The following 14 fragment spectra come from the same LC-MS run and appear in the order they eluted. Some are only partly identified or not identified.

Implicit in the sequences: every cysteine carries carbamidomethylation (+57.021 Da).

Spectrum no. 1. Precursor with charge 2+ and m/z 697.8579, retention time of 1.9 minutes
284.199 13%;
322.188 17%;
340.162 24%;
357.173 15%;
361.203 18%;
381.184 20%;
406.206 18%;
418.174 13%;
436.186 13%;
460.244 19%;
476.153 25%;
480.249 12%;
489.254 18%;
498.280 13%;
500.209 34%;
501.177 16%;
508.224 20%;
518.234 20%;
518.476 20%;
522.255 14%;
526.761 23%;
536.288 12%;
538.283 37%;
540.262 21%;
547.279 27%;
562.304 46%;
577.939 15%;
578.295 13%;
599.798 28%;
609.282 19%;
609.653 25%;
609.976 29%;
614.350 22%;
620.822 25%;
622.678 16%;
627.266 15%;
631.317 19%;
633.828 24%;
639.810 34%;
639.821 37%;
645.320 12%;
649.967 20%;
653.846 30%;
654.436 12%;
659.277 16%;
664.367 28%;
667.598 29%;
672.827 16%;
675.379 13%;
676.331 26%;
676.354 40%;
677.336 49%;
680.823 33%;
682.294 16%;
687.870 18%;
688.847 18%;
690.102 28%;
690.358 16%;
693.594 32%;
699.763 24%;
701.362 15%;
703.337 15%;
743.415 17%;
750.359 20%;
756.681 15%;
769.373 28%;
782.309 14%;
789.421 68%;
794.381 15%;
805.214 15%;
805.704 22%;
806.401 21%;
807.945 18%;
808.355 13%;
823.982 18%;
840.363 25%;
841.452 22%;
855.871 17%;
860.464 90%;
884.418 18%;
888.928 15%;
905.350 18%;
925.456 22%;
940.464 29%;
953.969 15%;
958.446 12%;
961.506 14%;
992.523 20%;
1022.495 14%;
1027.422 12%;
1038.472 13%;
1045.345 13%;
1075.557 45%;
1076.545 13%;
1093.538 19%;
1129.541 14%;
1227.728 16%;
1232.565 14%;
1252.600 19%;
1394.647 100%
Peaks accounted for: 562.304 = y5 | 676.331 = y6 | 789.421 = y7 | 860.464 = y8 | 961.506 = y9 | 1075.557 = y10 | 538.283 = y10^2 | 639.810 = y12-NH3^2 | 518.234 = b5-NH3 | 701.362 = b7-H2O | 688.847 = precursor-H2O^2
Top hit: VGYNTAINGPFNK
Certainty: confident, 99%
Mods: none
Monoisotopic mass: 1393.6990 Da
Precursor error: +1.6 ppm
Intensity explained: 18%
Backbone bonds with an ion: 6 of 12
Precursor neutral mass: 1393.701 Da
Order not shown by the fragments: V1-Y3, G9-K13

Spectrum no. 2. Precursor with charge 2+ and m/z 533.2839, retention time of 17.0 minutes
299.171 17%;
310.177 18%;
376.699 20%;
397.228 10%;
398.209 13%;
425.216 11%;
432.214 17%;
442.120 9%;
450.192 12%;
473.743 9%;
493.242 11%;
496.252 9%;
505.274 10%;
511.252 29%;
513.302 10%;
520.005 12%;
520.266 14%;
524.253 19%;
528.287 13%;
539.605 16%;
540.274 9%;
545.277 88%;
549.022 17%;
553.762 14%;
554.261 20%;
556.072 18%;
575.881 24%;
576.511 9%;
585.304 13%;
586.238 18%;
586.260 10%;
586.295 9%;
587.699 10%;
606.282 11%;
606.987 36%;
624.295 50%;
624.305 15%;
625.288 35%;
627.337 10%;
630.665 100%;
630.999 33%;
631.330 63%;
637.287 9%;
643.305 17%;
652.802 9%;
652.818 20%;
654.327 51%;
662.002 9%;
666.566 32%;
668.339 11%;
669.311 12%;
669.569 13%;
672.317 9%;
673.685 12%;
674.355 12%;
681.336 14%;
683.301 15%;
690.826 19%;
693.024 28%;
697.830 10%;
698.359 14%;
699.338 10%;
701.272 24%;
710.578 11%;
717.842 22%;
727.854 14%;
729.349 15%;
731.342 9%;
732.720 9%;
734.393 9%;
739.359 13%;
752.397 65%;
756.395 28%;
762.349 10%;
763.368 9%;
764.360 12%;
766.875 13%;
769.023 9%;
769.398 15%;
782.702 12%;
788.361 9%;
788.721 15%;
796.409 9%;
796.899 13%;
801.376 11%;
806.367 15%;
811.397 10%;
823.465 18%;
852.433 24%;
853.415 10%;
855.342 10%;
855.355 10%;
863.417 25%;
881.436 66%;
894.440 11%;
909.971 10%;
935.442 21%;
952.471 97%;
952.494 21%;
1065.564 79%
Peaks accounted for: 310.177 = y2 | 624.295 = y5 | 752.397 = y6 | 376.699 = y6^2 | 881.436 = y7 | 952.471 = y8 | 513.302 = b5 | 627.337 = b6 | 756.395 = b7 | 606.282 = y5-H2O | 734.393 = y6-H2O | 863.417 = y7-H2O | 432.214 = y7-H2O^2 | 935.442 = y8-NH3 | 739.359 = b7-NH3
Top hit: IAEKANEYK
Certainty: confident, 99%
Mods: none
Monoisotopic mass: 1064.5502 Da
Precursor error: +2.8 ppm
Intensity explained: 23%
Backbone bonds with an ion: 7 of 8
Precursor neutral mass: 1064.553 Da
Order not shown by the fragments: Y8-K9

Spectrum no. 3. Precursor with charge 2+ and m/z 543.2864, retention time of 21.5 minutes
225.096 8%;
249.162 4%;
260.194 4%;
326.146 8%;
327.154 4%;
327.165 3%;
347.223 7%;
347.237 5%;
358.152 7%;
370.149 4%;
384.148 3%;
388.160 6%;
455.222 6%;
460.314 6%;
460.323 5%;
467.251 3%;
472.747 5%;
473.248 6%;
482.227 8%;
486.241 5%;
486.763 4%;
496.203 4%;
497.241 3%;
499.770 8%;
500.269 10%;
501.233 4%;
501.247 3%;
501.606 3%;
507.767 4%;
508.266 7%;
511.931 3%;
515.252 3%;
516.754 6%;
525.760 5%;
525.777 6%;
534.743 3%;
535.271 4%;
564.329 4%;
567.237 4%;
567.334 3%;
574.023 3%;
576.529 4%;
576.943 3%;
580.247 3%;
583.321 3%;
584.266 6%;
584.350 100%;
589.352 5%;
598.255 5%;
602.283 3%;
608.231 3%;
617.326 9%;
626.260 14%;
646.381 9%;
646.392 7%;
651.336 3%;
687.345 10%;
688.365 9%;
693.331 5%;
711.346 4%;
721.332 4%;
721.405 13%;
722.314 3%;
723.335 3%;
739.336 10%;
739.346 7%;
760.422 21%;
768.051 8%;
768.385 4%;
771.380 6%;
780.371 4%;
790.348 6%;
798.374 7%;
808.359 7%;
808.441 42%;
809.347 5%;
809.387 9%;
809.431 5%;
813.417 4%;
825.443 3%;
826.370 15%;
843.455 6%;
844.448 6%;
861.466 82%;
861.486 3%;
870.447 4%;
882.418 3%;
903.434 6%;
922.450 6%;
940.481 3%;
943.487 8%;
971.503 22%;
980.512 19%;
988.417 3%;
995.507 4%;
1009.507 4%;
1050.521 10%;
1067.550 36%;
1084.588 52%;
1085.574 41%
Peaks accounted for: 260.194 = y2 | 347.223 = y3 | 460.314 = y4 | 589.352 = y5 | 646.381 = y6 | 760.422 = y7 | 861.466 = y8 | 499.770 = y9^2 | 225.096 = b2 | 326.146 = b3 | 626.260 = b6 | 739.336 = b7 | 826.370 = b8 | 843.455 = y8-H2O | 844.448 = y8-NH3 | 980.512 = y9-H2O | 608.231 = b6-H2O | 721.332 = b7-H2O | 722.314 = b7-NH3 | 808.359 = b8-H2O | 809.347 = b8-NH3 | 598.255 = a6 | 711.346 = a7 | 798.374 = a8 | 500.269 = y9^2 13C
Top hit: SHTNGELSLK
Certainty: confident, 99%
Mods: none
Monoisotopic mass: 1084.5513 Da
Precursor error: +6.4 ppm
Intensity explained: 30%
Backbone bonds with an ion: 8 of 9
Protein match: Aspartate--tRNA ligase (aspS, A0A3M7L5V3)
Protein's organism: Chryseobacterium nematophagum
Precursor neutral mass: 1084.558 Da
Order not shown by the fragments: L9-K10
Probable co-eluting peptide: IYSHPQALR, charge 2, m/z 542.80; its peaks: 501.247 = b4 | 584.350 = y5 | 808.441 = y7 | 971.503 = y8

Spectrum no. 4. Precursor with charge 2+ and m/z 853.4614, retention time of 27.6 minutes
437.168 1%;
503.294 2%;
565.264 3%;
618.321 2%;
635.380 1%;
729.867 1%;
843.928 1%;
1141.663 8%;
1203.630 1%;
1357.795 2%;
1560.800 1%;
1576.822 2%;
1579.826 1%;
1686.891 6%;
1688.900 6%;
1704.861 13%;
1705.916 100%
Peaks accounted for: 503.294 = y4 | 618.321 = y5 | 1141.663 = y10 | 635.380 = y11^2 | 437.168 = b4 | 565.264 = b5 | 1203.630 = b11 | 1705.916 = precursor
Top hit: GYESKPLLSIDKNNK
Certainty: probable, 90%
Mods: none
Monoisotopic mass: 1704.9046 Da
Precursor error: +2.1 ppm
Intensity explained: 78%
Backbone bonds with an ion: 4 of 14
Protein match: M1 family peptidase (D1632_02925, A0A3M7LHB6)
Protein's organism: Chryseobacterium nematophagum
Precursor neutral mass: 1704.908 Da
Order not shown by the fragments: G1-S4, P6-I10, K12-K15

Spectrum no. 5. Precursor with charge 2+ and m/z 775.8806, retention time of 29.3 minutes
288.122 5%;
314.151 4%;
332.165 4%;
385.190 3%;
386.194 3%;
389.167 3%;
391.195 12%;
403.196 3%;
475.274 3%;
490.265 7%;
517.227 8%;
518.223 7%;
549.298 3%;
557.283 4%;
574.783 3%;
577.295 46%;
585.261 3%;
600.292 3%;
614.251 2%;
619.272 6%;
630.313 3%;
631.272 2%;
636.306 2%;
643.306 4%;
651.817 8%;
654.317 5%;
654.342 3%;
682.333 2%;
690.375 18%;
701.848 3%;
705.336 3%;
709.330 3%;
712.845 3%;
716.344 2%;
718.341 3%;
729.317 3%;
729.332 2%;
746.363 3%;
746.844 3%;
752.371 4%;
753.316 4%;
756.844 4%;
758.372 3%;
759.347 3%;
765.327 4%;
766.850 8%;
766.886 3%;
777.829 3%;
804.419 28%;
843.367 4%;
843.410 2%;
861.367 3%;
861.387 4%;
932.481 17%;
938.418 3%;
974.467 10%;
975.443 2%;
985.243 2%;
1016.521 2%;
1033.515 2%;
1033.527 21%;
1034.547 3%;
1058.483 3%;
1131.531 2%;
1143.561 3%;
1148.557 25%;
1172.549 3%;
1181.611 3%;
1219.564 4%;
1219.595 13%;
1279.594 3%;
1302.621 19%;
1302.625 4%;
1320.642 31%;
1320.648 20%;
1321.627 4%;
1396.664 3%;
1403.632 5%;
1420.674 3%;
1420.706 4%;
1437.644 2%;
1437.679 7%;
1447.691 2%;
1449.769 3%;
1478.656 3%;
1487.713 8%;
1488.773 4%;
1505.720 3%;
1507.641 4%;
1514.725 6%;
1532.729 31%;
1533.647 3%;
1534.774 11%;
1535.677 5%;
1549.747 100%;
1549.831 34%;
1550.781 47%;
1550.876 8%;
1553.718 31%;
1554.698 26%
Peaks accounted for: 391.195 = y3 | 490.265 = y4 | 577.295 = y5 | 690.375 = y6 | 804.419 = y7 | 932.481 = y8 | 1033.527 = y9 | 1148.557 = y10 | 574.783 = y10^2 | 1219.595 = y11 | 1320.642 = y12 | 332.165 = b3 | 403.196 = b4 | 518.223 = b5 | 619.272 = b6 | 861.367 = b8 | 974.467 = b9 | 1131.531 = y10-NH3 | 1302.625 = y12-H2O | 651.817 = y12-H2O^2 | 701.848 = y13-NH3^2 | 314.151 = b3-H2O | 385.190 = b4-H2O | 729.317 = b7-H2O | 843.367 = b8-H2O | 766.886 = precursor-H2O^2 | 288.122 = internal TAD | 389.167 = internal TADT
Top hit: MVTADTQNISVESR
Certainty: confident, 99%
Mods: none
Monoisotopic mass: 1549.7406 Da
Precursor error: +3.9 ppm
Intensity explained: 35%
Backbone bonds with an ion: 10 of 13
Precursor neutral mass: 1549.747 Da
Order not shown by the fragments: M1-V2, E12-R14

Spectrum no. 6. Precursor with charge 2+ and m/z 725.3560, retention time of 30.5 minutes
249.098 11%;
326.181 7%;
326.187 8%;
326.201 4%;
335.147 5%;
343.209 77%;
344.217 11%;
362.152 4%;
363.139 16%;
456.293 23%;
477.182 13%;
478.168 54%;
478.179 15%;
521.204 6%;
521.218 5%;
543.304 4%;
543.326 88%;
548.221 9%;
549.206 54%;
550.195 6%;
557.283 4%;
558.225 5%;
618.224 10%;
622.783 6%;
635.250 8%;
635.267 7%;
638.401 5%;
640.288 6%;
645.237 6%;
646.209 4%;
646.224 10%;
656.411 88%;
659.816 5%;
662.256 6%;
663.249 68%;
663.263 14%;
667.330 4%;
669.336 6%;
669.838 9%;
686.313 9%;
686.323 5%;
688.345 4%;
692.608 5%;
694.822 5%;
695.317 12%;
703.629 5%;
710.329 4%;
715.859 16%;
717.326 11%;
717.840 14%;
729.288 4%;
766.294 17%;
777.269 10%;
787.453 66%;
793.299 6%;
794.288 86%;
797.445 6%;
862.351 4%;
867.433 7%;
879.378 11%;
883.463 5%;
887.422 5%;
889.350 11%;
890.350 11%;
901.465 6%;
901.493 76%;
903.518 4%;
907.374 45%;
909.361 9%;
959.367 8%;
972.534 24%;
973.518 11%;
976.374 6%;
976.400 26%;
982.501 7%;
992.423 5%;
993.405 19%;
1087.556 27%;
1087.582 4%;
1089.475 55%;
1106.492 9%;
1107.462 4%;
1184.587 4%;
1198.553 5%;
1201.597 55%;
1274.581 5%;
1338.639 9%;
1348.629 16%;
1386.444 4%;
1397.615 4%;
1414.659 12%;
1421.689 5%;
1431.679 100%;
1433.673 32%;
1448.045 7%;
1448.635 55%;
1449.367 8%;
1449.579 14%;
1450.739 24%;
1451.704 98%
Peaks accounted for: 343.209 = y3 | 456.293 = y4 | 543.326 = y5 | 656.411 = y6 | 787.453 = y7 | 901.493 = y8 | 972.534 = y9 | 1087.556 = y10 | 1201.597 = y11 | 669.838 = y12^2 | 249.098 = b2 | 363.139 = b3 | 478.168 = b4 | 549.206 = b5 | 663.249 = b6 | 794.288 = b7 | 907.374 = b8 | 326.181 = y3-NH3 | 638.401 = y6-H2O | 645.237 = b6-H2O | 646.224 = b6-NH3 | 777.269 = b7-NH3 | 890.350 = b8-NH3 | 976.400 = b9-H2O | 1089.475 = b10-H2O | 335.147 = a3 | 635.250 = a6 | 766.294 = a7 | 879.378 = a8
Top hit: [Gln->pyro-Glu]-QHNDANMISIPAR
Certainty: confident, 99%
Mods: cyclisation to pyroglutamate on the N-terminus
Monoisotopic mass: 1448.6830 Da
Precursor error: +9.9 ppm
Intensity explained: 57%
Backbone bonds with an ion: 10 of 12
Protein match: Ribose 5-phosphate isomerase B (rpiB, A0A3M7LGT3)
Protein's organism: Chryseobacterium nematophagum
Precursor neutral mass: 1448.697 Da
Order not shown by the fragments: P11-R13

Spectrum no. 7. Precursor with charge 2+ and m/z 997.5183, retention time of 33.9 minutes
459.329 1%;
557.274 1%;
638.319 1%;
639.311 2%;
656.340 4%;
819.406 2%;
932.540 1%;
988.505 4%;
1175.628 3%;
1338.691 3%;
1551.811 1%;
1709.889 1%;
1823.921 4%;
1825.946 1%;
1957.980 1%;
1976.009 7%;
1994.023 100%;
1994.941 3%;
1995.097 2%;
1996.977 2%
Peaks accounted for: 459.329 = y4 | 932.540 = y9 | 1175.628 = y12 | 1338.691 = y13 | 1551.811 = y15 | 1709.889 = y17 | 1823.921 = y18 | 557.274 = b6 | 656.340 = b7 | 819.406 = b8 | 638.319 = b7-H2O | 639.311 = b7-NH3 | 988.505 = precursor-H2O^2 | 1994.023 = precursor
Top hit: GINGTNVYGEGGLTSDIAKK
Certainty: probable, 90%
Mods: none
Monoisotopic mass: 1993.0116 Da
Precursor error: +5.2 ppm
Intensity explained: 89%
Backbone bonds with an ion: 8 of 19
Precursor neutral mass: 1993.022 Da
Order not shown by the fragments: G1-I2, G4-T5, G9-G11, G12-D16, I17-K20

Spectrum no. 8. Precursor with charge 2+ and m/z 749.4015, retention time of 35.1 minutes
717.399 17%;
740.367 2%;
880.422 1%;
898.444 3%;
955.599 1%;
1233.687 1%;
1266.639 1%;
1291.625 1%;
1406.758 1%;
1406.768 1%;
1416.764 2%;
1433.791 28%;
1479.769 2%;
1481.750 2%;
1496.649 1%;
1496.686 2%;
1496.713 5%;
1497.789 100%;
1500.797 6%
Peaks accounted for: 1266.639 = b11 | 717.399 = precursor-CH4SO^2 | 1497.789 = precursor
Top hit: RNEPIEIPIGM[Oxidation]GR
Certainty: possible, 60%
Precursor neutral mass: 1496.788 Da

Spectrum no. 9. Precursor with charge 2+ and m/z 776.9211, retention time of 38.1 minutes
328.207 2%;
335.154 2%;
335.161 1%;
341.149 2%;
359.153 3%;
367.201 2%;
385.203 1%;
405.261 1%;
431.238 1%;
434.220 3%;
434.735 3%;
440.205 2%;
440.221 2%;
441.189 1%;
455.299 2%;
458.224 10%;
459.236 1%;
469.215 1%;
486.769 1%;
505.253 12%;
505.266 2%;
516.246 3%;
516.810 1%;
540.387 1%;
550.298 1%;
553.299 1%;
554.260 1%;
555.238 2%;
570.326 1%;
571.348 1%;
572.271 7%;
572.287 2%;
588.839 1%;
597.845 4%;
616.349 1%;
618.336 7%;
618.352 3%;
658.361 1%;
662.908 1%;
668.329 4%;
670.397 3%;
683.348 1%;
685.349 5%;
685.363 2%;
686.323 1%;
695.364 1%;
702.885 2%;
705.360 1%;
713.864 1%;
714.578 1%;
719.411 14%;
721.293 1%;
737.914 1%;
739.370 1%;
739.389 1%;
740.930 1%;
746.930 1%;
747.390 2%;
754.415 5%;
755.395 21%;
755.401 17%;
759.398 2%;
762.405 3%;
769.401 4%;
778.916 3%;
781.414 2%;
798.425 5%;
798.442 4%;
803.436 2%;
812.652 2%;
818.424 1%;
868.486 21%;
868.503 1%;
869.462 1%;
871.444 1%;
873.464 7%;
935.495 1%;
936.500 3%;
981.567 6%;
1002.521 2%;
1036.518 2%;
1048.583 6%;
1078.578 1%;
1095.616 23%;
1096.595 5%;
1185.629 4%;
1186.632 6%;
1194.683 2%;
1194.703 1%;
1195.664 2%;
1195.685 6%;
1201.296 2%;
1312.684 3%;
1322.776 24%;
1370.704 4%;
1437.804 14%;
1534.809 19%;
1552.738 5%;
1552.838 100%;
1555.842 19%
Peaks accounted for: 335.154 = y2 | 434.220 = y3 | 505.253 = y4 | 618.336 = y5 | 755.395 = y6 | 868.486 = y7 | 981.567 = y8 | 1095.616 = y9 | 1194.683 = y10 | 597.845 = y10^2 | 1322.776 = y11 | 1437.804 = y12 | 719.411 = y12^2 | 359.153 = b3 | 458.224 = b4 | 572.271 = b5 | 685.349 = b6 | 798.442 = b7 | 935.495 = b8 | 1048.583 = b9 | 1078.578 = y9-NH3 | 341.149 = b3-H2O | 440.221 = b4-H2O | 554.260 = b5-H2O | 555.238 = b5-NH3 | 668.329 = b6-NH3 | 781.414 = b7-NH3 | 1552.838 = precursor | 455.299 = internal KVNL
Top hit: DDKVNLIHIAVCR
Certainty: confident, 99%
Mods: only the fixed ones
Monoisotopic mass: 1551.8191 Da
Precursor error: +5.5 ppm
Intensity explained: 60%
Backbone bonds with an ion: 11 of 12
Precursor neutral mass: 1551.828 Da
Order not shown by the fragments: C12-R13

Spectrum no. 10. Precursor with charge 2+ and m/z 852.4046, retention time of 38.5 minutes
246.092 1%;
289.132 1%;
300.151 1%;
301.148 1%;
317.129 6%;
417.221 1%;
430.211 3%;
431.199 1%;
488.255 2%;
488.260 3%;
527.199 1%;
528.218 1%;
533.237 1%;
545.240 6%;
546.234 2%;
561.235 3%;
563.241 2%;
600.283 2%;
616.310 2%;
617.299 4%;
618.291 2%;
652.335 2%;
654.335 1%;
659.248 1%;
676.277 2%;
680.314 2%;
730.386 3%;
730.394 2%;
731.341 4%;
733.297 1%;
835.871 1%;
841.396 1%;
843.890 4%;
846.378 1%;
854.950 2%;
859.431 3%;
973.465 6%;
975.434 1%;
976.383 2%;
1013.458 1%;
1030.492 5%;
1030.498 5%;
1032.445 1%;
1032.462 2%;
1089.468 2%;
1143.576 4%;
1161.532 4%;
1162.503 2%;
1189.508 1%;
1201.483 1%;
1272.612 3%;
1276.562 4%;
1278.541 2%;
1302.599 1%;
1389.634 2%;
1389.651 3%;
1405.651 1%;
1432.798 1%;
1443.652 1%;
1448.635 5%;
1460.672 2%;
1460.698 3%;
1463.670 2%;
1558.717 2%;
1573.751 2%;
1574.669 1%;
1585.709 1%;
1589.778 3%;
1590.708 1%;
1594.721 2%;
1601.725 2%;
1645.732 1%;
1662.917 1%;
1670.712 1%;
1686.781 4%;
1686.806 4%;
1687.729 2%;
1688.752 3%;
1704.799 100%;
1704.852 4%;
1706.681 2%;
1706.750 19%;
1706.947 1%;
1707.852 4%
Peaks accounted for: 652.335 = y6 | 973.465 = y9 | 1143.576 = y11 | 1272.612 = y12 | 301.148 = b3 | 561.235 = b5 | 731.341 = b7 | 533.237 = a5 | 843.890 = precursor-NH3^2
Top hit: DGKMEGLSAYSEAAFK
Certainty: probable, 85%
Mods: none
Monoisotopic mass: 1702.7872 Da
Precursor error: +4.3 ppm
Intensity explained: 9%
Backbone bonds with an ion: 5 of 15
Precursor neutral mass: 1702.795 Da
Order not shown by the fragments: D1-K3, G6-L7, S8-Y10, S11-K16

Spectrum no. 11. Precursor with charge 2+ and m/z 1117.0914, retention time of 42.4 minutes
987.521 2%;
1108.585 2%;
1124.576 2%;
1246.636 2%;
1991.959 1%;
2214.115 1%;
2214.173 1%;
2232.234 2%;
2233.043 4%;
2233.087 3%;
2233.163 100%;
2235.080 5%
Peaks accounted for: 987.521 = y10 | 1124.576 = y11 | 1991.959 = y18 | 1246.636 = b10 | 1108.585 = precursor-NH3^2 | 2233.163 = precursor
Top hit: KISELYDFIHPNASATATVR
Certainty: possible, 60%
Precursor neutral mass: 2232.168 Da

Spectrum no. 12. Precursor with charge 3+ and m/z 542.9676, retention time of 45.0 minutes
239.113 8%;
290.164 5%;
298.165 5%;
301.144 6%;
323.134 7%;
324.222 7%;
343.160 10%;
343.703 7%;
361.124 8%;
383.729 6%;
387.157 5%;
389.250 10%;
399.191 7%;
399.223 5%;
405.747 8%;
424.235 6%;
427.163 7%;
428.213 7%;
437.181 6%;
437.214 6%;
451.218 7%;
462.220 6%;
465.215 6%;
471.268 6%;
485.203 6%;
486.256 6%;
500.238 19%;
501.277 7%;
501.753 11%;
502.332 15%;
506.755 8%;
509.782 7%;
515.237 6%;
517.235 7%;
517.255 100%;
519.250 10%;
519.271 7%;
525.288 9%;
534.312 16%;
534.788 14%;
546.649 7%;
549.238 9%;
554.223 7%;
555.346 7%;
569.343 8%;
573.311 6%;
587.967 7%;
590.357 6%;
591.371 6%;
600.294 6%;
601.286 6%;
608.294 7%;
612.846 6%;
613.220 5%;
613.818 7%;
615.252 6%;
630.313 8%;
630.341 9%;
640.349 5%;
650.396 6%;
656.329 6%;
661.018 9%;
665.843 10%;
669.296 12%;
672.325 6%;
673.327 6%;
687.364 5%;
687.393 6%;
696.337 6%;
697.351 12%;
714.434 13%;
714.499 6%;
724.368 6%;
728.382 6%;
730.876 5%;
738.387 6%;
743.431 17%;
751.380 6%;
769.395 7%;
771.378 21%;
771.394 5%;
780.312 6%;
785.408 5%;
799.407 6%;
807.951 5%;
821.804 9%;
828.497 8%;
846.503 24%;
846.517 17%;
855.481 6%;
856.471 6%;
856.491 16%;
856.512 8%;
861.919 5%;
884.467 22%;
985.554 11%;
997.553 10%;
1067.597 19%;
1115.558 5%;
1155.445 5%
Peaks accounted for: 517.255 = y4 | 630.341 = y5 | 743.431 = y6 | 856.512 = y7 | 985.554 = y8 | 771.394 = b7 | 884.467 = b8 | 997.553 = b9 | 500.238 = y4-NH3 | 612.846 = y10-H2O^2
Top hit: GLVDEKELIIPNMR
Certainty: probable, 90%
Mods: none
Monoisotopic mass: 1625.8811 Da
Precursor error: -0.1 ppm
Intensity explained: 23%
Backbone bonds with an ion: 5 of 13
Protein match: Electron transfer flavoprotein subunit beta (D1631_11605, A0A3M7TG19)
Protein's organism: Chryseobacterium nematophagum
Precursor neutral mass: 1625.881 Da
Order not shown by the fragments: G1-K6, P11-R14

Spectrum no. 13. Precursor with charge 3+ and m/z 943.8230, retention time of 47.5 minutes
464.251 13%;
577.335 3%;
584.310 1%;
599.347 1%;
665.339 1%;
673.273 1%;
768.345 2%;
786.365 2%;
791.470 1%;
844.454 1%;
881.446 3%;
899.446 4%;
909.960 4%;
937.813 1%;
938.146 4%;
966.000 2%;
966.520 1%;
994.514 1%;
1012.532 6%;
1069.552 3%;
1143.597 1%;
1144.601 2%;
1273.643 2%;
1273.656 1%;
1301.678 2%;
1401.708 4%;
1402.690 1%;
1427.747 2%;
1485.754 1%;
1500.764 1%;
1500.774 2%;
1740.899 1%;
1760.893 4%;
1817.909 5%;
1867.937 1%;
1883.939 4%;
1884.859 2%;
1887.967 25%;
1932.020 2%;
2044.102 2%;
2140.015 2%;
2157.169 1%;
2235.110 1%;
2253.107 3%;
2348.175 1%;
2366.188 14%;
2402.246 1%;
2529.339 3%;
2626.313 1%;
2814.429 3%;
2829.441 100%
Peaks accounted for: 464.251 = y4 | 577.335 = y5 | 791.470 = y7 | 1144.601 = y10 | 1273.643 = y11 | 1401.708 = y13 | 1500.774 = y14 | 1760.893 = y16 | 1817.909 = y17 | 966.000 = y18^2 | 2044.102 = y19 | 2157.169 = y20 | 1143.597 = y21^2 | 2529.339 = y23 | 673.273 = b6 | 786.365 = b7 | 899.446 = b8 | 1012.532 = b9 | 1069.552 = b10 | 665.339 = b12^2 | 1485.754 = b14 | 2140.015 = b20 | 2253.107 = b21 | 2366.188 = b22 | 2626.313 = b24 | 768.345 = b7-H2O | 881.446 = b8-H2O | 994.514 = b9-H2O | 2235.110 = b21-H2O | 2348.175 = b22-H2O | 937.813 = precursor-H2O^3 | 938.146 = precursor-NH3^3 | 2829.441 = precursor
Top hit: NGEKDELILGPYVGAETDHTIIPYGK
Certainty: confident, 99%
Mods: none
Monoisotopic mass: 2828.4232 Da
Precursor error: +8.5 ppm
Intensity explained: 78%
Backbone bonds with an ion: 17 of 25
Precursor neutral mass: 2828.447 Da
Order not shown by the fragments: N1-E3, K4-D5, P11-Y12, T17-H19, P23-Y24, G25-K26

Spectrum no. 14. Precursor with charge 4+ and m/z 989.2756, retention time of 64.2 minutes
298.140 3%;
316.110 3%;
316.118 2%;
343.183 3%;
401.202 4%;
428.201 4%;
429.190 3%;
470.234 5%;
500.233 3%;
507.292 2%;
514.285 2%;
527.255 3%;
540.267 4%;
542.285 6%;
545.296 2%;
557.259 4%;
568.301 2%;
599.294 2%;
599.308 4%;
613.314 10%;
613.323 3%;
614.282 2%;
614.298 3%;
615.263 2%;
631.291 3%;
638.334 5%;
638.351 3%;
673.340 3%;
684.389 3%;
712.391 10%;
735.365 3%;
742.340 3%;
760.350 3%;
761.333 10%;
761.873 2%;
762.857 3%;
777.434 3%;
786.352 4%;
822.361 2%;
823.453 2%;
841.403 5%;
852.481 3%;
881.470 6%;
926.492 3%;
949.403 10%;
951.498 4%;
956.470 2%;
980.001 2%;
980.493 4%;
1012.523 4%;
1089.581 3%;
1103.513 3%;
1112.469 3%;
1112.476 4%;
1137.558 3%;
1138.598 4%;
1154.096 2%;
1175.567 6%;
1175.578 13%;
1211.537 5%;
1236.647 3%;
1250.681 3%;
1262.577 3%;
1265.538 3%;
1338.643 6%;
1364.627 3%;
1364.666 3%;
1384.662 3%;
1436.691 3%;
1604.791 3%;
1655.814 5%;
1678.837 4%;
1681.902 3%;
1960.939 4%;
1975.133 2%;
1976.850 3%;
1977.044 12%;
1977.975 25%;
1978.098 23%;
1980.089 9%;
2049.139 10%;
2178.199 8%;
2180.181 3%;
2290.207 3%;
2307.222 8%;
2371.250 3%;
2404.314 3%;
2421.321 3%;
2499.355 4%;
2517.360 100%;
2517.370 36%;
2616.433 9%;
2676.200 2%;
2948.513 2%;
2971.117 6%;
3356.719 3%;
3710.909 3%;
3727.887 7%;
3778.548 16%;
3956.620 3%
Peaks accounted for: 1978.098 = y17 | 2049.139 = y18 | 2178.199 = y19 | 1089.581 = y19^2 | 2307.222 = y20 | 2517.360 = y22 | 2616.433 = y23 | 3727.887 = y32 | 881.470 = b8 | 1012.523 = b9 | 1175.578 = b10 | 1338.643 = b11 | 2290.207 = y20-NH3 | 2499.355 = y22-H2O | 1250.681 = y22-NH3^2 | 1604.791 = b28-NH3^2 | 298.140 = internal EAP | 540.267 = internal PLEEA
Top hit: LLPLSDNQMYYVPLEEAPYQTFANELGKDIIIKK
Certainty: probable, 90%
Mods: none
Monoisotopic mass: 3953.0536 Da
Precursor error: +5.0 ppm
Intensity explained: 37%
Backbone bonds with an ion: 10 of 33
Protein match: beta-N-acetylhexosaminidase (D1632_04390, A0A3M7LEE3)
Protein's organism: Chryseobacterium nematophagum
Precursor neutral mass: 3953.073 Da
Order not shown by the fragments: P3-Q8, P13-L14, P18-K34

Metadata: Sample origin: Chryseobacterium nematophagum. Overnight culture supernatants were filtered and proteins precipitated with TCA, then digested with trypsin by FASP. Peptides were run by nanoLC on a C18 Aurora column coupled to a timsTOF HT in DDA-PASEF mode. The sample: material: culture supernatant (secreted proteins); time: overnight culture; extract: TCA precipitation. Proteins were proteolysed with trypsin. Data were collected on timsTOF HT.